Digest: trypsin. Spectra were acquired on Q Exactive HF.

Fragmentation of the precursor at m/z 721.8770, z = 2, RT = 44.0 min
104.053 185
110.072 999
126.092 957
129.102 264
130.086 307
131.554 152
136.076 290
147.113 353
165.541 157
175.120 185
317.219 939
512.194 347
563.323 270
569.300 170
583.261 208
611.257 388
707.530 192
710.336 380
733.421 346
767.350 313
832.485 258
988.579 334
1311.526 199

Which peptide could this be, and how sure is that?
DAMHGVVGPYVK[+42.0106]K
Conf.: 0.99

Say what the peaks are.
{"y1": 147.113, "y2": 317.219, "y6": 733.421, "y7": 832.485, "y9": 988.579, "y10++": 563.323, "b5": 512.194, "b6": 611.257, "b7": 710.336, "b8": 767.350, "y1-H2O": 129.102, "y1-NH3": 130.086, "a6": 583.261, "immonium M": 104.053, "immonium H": 110.072, "immonium K(ac)-NH3": 126.092, "immonium Y": 136.076}